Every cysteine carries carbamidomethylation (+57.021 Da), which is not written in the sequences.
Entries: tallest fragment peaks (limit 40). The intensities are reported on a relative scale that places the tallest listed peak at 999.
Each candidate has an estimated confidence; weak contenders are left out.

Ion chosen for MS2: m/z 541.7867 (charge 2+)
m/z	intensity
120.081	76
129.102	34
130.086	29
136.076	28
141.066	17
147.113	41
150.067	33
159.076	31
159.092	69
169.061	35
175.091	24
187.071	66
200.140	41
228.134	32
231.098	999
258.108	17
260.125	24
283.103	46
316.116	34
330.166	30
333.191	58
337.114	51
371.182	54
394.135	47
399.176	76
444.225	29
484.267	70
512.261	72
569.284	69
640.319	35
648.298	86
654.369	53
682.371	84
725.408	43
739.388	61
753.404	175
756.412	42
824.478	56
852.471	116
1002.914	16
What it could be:
* GFGHIGIAVPD (0.99)
Molecular formula: C50H75N13O14; Calculated mass: 1081.5556 Da; Error: +3.0 ppm; Source protein: Lactoylglutathione lyase (GLO1, Q04760); Protein's organism: Homo sapiens; Observed mass: 1081.559 Da; Specificity: one end was not made by the enzyme
Fragment ions:
120.081	76	imm. F
129.102	34	?
130.086	29	?
136.076	28	?
141.066	17	?
147.113	41	?
150.067	33	?
159.076	31	?
159.092	69	?
169.061	35	?
175.091	24	?
187.071	66	?
200.140	41	?
228.134	32	?
231.098	999	y2
258.108	17	?
260.125	24	?
283.103	46	?
316.116	34	?
330.166	30	y3
333.191	58	?
337.114	51	?
371.182	54	a4
394.135	47	?
399.176	76	b4
444.225	29	?
484.267	70	a5
512.261	72	b5
569.284	69	b6
640.319	35	?
648.298	86	?
654.369	53	a7
682.371	84	b7
725.408	43	a8
739.388	61	?
753.404	175	b8
756.412	42	?
824.478	56	a9
852.471	116	b9
1002.914	16	?

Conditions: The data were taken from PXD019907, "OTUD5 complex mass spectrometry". The sample analysed here came from Homo sapiens. The digesting enzyme was trypsin. The spectra come from Q Exactive HF, and fragmentation was by HCD.